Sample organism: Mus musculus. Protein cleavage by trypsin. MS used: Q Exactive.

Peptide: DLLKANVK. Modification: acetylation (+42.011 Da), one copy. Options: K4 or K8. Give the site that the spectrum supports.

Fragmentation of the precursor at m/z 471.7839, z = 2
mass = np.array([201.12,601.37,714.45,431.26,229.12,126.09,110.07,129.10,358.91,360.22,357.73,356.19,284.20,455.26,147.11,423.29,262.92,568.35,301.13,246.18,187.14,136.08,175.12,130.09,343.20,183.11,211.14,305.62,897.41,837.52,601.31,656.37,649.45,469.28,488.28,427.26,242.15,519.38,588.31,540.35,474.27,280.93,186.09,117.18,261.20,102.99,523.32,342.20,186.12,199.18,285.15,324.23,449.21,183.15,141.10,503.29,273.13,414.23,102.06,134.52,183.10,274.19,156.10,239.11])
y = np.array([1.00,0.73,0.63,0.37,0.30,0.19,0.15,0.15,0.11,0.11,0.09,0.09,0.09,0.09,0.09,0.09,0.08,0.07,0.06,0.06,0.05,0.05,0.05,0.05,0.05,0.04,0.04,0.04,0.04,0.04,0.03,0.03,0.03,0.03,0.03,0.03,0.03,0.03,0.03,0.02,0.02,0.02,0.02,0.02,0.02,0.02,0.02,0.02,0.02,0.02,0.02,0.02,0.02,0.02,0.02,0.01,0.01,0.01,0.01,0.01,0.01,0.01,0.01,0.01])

The site of modification is K4; the peptide is DLLK[+42.0106]ANVK. The site that agrees with y(1) at 147.11, y(3) at 360.22 and y(4) at 431.26 is K4 and not K8.

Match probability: 0.99
Interpreted peaks: 126.09 is imm(K(ac)-17) | 129.10 is y(1)-18 | 130.09 is y(1)-17 | 147.11 is y(1) | 186.09 is int(AN) | 201.12 is a(2) | 229.12 is b(2) | 242.15 is int(K[+42.0106]A) | 246.18 is y(2) | 284.20 is int(LK[+42.0106]) | 285.15 is int(ANV) | 342.20 is b(3) | 343.20 is y(3)-17 | 356.19 is int(K[+42.0106]AN) | 357.73 is y(6)^2 | 360.22 is y(3) | 414.23 is y(4)-17 | 431.26 is y(4) | 455.26 is int(K[+42.0106]ANV) | 469.28 is int(LK[+42.0106]AN) | 601.37 is y(5) | 714.45 is y(6)